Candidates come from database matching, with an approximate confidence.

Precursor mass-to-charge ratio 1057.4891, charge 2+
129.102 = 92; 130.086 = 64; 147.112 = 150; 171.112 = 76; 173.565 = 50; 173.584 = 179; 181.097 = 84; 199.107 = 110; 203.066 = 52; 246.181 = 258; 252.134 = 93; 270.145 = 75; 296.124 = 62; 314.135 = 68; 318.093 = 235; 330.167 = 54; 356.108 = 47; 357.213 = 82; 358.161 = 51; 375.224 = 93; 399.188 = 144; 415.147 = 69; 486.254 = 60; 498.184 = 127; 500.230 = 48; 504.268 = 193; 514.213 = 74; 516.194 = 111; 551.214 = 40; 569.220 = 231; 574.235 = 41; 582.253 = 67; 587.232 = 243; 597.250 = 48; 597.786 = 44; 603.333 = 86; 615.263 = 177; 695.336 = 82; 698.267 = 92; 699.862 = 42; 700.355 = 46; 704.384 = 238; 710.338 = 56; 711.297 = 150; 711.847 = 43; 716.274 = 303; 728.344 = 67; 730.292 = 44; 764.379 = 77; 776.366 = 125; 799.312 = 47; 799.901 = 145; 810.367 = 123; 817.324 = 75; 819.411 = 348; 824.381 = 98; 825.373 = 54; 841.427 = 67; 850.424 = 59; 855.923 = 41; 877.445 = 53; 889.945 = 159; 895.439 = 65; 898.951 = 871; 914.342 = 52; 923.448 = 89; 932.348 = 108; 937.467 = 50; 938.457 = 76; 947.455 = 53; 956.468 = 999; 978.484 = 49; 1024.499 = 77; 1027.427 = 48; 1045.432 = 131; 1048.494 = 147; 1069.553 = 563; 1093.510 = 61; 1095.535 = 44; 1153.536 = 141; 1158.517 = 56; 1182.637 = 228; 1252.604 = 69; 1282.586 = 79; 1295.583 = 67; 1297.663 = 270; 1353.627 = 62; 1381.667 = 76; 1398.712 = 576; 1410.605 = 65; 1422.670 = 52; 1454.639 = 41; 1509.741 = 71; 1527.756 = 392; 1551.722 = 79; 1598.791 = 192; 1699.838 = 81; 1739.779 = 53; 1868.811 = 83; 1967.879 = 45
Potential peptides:
1. SDDPTAETDIIHDTVEEVK, probability 99%
Modified residues: none
Elemental formula: C88H140N22O38
Cleavages seen: 17 of 18
Neutral mass: 2112.964 Da
Termini: one end was not made by the enzyme
Stretches of unproven order: S1-D2
Ion assignments:
129.102  y_1-H2O
130.086  y_1-NH3
147.112  y_1
171.112  PT-CO internal
181.097  PT-H2O internal
199.107  PT internal
203.066  b_2
246.181  y_2
252.134  PTA-H2O internal
270.145  PTA internal
296.124  DPT-H2O internal
314.135  DPT internal
318.093  b_3
330.167  TDI internal
357.213  y_3-H2O
358.161  VEE internal
375.224  y_3
399.188  PTAE internal
415.147  b_4
486.254  y_4-H2O
498.184  b_5-H2O
504.268  y_4
516.194  b_5
569.220  b_6-H2O
587.232  b_6
603.333  y_5
615.263  PTAETD internal
698.267  b_7-H2O
699.862  y_12^2
704.384  y_6
716.274  b_7
764.379  y_13^2
799.312  b_8-H2O
799.901  y_14^2
817.324  b_8
819.411  y_7
850.424  y_15^2
889.945  y_16-H2O^2
898.951  y_16^2
914.342  b_9-H2O
932.348  b_9
938.457  y_8-H2O
947.455  y_17-H2O^2
956.468  y_8
1027.427  b_10-H2O
1045.432  b_10
1048.494  precursor-H2O^2
1069.553  y_9
1158.517  b_11
1182.637  y_10
1295.583  b_12
1297.663  y_11
1398.712  y_12
1410.605  b_13
1509.741  y_13-H2O
1527.756  y_13
1598.791  y_14
1699.838  y_15
1868.811  b_17
1967.879  b_18

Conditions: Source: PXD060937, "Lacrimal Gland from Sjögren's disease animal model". Source organism: Mus musculus. Recorded for this sample: material: lacrimal gland; strain: BALB/c; health: healthy control; time: 38 weeks of age; extract: urea lysate, S-Trap tryptic digest. The protease here was trypsin. Measured on Orbitrap Fusion ETD (HCD).